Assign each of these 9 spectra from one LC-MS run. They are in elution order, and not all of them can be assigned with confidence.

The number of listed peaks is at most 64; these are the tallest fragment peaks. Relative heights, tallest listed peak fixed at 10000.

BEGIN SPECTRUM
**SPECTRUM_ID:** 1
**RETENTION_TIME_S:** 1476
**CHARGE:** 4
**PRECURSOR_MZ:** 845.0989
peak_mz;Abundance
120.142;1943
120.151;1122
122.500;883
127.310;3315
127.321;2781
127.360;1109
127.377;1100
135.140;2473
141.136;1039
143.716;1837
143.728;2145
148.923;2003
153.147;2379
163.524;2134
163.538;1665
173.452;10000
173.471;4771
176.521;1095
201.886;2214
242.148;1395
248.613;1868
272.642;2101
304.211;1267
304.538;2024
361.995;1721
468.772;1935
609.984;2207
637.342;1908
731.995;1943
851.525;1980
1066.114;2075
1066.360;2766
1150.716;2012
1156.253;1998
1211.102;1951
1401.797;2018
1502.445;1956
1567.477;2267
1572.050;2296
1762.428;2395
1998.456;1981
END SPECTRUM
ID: not identified
Neutral mass: 3376.366 Da

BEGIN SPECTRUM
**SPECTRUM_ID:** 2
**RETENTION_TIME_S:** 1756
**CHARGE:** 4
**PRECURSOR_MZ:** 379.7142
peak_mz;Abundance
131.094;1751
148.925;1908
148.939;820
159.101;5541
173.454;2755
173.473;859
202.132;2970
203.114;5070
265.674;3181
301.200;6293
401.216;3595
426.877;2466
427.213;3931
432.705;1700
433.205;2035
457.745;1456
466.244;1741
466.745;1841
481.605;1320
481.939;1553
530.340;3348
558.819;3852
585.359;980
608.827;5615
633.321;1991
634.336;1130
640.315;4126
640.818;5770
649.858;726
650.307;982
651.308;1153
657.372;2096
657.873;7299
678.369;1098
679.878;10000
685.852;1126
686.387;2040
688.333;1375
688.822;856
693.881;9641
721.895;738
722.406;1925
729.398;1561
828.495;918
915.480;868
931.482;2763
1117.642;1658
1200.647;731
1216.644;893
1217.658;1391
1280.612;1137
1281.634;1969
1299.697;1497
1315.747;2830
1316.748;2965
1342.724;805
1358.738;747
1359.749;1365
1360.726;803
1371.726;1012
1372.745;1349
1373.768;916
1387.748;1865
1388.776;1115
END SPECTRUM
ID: not identified
Neutral mass: 1514.828 Da

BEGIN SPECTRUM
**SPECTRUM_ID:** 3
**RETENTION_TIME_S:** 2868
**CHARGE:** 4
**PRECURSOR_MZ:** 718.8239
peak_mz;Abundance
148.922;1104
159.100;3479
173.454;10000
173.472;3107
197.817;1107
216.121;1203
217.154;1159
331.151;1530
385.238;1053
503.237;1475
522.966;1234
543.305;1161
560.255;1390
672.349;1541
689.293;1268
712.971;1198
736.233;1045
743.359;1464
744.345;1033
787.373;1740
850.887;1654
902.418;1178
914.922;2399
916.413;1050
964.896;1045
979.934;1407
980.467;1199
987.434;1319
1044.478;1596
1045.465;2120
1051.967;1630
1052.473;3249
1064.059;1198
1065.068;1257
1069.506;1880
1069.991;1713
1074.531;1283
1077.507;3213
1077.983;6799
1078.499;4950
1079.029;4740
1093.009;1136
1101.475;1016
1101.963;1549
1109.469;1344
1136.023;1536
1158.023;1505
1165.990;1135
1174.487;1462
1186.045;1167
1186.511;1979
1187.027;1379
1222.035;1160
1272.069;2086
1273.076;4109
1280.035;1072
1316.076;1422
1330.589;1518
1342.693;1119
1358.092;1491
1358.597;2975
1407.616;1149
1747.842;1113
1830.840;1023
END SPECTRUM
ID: SRAPGGEDEEEGVGGGGGGGELRGEGATDGR (0.90)
Theoretical neutral mass: 2871.2615 Da
Mass error: +1.7 ppm
Backbone bonds with an ion: 14 of 30
Source protein: Mothers against decapentaplegic homolog 7 (Smad7, O35253)
Location: 16-46
Neutral mass: 2871.266 Da
Peaks accounted for:
159.10 z1
1358.60 c30++ 13C
914.92 z21++
1045.47 c10
1272.07 c28++
787.37 c8
672.35 c7
331.15 z3
1330.59 c13
1358.09 c30++
503.24 z5
1174.49 c11
560.26 z6
689.29 z7
216.12 z2
902.42 z9
1186.05 c26++
543.31 c6
1093.01 c24++
1165.99 z25++
916.41 c9
1101.48 z24++

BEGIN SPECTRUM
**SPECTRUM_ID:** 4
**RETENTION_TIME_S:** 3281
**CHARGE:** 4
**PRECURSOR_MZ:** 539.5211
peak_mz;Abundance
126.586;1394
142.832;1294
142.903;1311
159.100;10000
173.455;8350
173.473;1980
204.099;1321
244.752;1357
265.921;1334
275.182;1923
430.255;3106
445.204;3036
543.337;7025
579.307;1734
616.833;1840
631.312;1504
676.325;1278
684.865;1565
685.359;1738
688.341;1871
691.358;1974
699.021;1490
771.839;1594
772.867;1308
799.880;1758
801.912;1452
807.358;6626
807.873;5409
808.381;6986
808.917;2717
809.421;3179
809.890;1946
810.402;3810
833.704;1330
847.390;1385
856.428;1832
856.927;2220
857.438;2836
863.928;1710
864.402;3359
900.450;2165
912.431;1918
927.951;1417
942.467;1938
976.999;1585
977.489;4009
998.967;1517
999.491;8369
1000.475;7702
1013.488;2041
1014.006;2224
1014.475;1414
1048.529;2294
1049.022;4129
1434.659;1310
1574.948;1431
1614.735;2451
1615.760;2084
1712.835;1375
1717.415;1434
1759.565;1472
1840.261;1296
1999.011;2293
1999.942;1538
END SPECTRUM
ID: no reliable match
Neutral mass: 2154.055 Da

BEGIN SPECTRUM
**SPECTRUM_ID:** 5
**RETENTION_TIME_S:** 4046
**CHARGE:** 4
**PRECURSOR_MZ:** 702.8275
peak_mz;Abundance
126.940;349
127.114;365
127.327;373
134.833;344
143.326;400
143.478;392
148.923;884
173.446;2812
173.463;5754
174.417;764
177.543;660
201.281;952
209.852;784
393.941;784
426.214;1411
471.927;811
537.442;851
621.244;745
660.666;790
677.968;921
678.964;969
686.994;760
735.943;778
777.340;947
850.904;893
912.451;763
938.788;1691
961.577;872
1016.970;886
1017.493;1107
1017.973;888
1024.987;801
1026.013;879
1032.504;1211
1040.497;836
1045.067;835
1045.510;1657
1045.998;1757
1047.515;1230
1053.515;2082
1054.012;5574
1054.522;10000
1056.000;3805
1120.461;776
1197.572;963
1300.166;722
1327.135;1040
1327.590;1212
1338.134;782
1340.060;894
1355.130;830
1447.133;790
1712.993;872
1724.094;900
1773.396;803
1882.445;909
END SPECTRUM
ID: SSPHSTYYIGQSSSGGSIHSNLEQER (0.60) or something else (0.40)
Neutral mass: 2807.281 Da
Peaks accounted for:
1053.52 c9
426.21 c4
1197.57 c23++
777.34 c7
1016.97 z19++

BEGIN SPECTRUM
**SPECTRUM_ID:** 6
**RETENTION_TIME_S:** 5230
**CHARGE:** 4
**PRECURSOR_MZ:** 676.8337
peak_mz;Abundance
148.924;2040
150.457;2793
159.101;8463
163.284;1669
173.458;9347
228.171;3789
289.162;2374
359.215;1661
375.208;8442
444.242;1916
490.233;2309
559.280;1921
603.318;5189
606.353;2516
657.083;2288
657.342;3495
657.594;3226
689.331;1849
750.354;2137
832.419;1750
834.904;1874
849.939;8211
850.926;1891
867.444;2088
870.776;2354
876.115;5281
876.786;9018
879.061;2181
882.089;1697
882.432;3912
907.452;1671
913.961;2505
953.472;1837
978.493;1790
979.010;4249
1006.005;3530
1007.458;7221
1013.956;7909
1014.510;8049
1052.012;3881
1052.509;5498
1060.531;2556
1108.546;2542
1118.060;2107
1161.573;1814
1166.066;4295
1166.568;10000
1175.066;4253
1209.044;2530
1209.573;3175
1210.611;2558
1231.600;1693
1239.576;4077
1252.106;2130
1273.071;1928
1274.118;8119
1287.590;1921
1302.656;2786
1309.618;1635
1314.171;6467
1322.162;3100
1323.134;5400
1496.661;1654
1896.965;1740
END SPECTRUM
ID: IPM(+15.99)DIM(+15.99)EQQPFLSDNKPLDRER (0.99)
Theoretical neutral mass: 2703.2996 Da
Mass error: +2.2 ppm
Backbone bonds with an ion: 10 of 21
Source protein: Electrogenic sodium bicarbonate cotransporter 1 (Slc4a4, O88343)
Location: 1047-1068
Neutral mass: 2703.306 Da
Peaks accounted for:
1166.57 z19++ 13C
159.10 z1
375.21 c3
849.94 z14++
1274.12 c21++
1007.46 c8
1052.51 z17++ 13C
603.32 c5
1166.07 z19++
1239.58 z20++
1052.01 z17++
228.17 c2
1108.55 z18++
913.96 z15++
490.23 c4
750.35 c6
559.28 z4
444.24 z3
978.49 z16++

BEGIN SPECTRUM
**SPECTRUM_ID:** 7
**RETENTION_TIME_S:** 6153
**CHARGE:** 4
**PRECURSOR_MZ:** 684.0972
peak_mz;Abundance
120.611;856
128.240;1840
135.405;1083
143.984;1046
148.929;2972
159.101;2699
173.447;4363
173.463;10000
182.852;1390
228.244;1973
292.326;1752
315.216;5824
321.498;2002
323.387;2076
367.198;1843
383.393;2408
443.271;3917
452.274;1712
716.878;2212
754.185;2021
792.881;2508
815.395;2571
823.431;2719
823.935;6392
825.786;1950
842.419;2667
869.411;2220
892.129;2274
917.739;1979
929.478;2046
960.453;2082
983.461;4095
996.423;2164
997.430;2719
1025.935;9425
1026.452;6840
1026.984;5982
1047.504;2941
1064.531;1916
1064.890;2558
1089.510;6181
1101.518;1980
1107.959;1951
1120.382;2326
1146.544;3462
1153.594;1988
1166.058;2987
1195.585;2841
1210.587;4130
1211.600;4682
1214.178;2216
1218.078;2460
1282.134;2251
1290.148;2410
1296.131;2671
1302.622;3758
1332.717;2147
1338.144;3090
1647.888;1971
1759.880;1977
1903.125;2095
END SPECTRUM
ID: QLDENSVANTNVFYHIEGSRQALK (0.45) or something else (0.55)
Neutral mass: 2732.360 Da
Peaks accounted for:
1089.51 c10
315.22 z3
1210.59 c21++
443.27 z4
1302.62 c12
1146.54 c20++
823.43 z14++
716.88 z12++

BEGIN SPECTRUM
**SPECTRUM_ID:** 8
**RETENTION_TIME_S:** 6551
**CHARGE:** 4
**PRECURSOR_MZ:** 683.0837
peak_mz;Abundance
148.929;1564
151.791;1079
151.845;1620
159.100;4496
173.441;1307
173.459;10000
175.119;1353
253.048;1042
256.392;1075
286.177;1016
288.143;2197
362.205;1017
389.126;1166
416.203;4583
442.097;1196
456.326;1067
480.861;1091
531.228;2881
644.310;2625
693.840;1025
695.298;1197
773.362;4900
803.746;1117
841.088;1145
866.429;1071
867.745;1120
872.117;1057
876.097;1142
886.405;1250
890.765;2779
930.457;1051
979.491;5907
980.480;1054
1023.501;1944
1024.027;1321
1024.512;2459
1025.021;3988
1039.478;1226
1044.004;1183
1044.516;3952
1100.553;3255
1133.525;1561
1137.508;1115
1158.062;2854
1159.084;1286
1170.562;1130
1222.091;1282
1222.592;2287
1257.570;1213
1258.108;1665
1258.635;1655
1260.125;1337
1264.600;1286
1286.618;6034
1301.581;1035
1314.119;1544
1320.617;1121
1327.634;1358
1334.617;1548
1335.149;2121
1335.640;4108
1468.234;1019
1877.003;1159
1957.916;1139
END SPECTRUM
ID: SLQEQADAAEERAGSLQRELDQER (0.90)
Theoretical neutral mass: 2728.3012 Da
Mass error: +1.6 ppm
Backbone bonds with an ion: 7 of 23
Source protein: Tropomyosin 1, alpha (Tpm1, E9Q455)
Location: 16-39
Neutral mass: 2728.306 Da
Peaks accounted for:
1286.62 c23++
979.49 c18++
773.36 z6
416.20 z3
159.10 z1
1100.55 c20++
531.23 z4
1158.06 c21++
644.31 z5
1222.59 c22++ 13C
288.14 z2
1258.64 z10+H
175.12 y1
1222.09 c22++
1044.00 c19++
876.10 z23+++

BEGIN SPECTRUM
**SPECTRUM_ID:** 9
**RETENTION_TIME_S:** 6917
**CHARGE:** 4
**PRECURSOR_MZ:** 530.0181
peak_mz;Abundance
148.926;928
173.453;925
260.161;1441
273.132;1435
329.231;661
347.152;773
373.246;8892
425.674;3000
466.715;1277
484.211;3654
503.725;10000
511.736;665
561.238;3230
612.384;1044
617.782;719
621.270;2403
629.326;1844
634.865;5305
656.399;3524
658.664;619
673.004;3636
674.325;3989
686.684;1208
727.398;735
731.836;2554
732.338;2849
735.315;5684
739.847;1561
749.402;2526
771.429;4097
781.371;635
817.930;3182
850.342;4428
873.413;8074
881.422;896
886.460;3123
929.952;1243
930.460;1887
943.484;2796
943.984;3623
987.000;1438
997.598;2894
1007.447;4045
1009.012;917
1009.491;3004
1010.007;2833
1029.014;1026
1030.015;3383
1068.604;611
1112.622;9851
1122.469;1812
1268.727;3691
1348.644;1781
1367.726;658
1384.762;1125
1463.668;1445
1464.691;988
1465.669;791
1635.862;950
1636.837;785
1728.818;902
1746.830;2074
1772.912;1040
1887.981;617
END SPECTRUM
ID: unassigned
Neutral mass: 2116.043 Da

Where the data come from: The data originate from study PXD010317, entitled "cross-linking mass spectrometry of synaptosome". Organism(s): Mus musculus. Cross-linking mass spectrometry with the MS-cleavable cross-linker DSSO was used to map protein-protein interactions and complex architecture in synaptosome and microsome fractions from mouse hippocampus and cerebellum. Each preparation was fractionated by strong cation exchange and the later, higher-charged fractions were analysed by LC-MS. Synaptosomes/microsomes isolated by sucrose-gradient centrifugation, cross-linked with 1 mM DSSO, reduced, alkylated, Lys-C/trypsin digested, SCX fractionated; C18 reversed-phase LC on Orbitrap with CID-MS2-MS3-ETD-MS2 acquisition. Protease: trypsin. Spectra were recorded on LTQ Orbitrap Elite using ETD fragmentation.